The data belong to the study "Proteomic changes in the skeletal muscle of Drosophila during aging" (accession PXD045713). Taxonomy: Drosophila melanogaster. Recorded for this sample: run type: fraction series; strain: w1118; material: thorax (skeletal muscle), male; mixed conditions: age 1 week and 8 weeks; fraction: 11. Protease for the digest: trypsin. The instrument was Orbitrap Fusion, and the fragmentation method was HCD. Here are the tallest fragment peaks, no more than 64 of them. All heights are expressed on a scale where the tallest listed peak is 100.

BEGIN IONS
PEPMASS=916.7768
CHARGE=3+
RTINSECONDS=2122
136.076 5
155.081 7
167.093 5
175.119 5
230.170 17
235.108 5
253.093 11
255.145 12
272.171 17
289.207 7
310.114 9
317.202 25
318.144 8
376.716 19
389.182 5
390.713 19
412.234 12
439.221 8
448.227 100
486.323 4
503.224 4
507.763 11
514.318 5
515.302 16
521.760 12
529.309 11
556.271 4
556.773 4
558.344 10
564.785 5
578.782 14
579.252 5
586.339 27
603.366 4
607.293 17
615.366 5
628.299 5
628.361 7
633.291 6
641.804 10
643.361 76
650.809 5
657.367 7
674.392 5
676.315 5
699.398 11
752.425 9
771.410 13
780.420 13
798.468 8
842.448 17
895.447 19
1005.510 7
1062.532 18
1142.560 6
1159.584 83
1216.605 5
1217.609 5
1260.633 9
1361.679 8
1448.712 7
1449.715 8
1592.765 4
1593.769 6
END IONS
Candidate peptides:
- [TMT6plex]-SPTAGHDFNGSSTTPGYANQGSLPR: very high, 99%
Modified residues: a TMT 6/10/11-plex tag on the N-terminus
Calculated mass: 2747.3102 Da
Precursor mass error: -0.6 ppm
Explained intensity: 84%
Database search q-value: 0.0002
Neutral mass: 2747.309 Da
Peak labels:
136.076 → Imm-Y
155.081 → internal PG
175.119 → y1
230.170 → whole tag
235.108 → internal YA
253.093 → internal HD
255.145 → y2-NH3
272.171 → y2
289.207 → a1
310.114 → internal GHD
317.202 → b1
318.144 → internal PGY
389.182 → internal PGYA
390.713 → b6++
439.221 → b7-H2O++
448.227 → b7++
503.224 → internal PGYAN
515.302 → b3
521.760 → b8++
529.309 → y5
558.344 → a4
578.782 → b9++
579.252 → internal PTAGHD
586.339 → b4
607.293 → b10++
615.366 → a5
641.804 → b11-H2O++
643.361 → b5
650.809 → b11++
657.367 → y6
752.425 → a6
771.410 → y7
780.420 → b6
842.448 → y8
895.447 → b7
1005.510 → y9
1062.532 → y10
1142.560 → y11-NH3
1159.584 → y11
1260.633 → y12
1361.679 → y13
1448.712 → y14
1449.715 → y14 iso1
1592.765 → y16
1593.769 → y16 iso1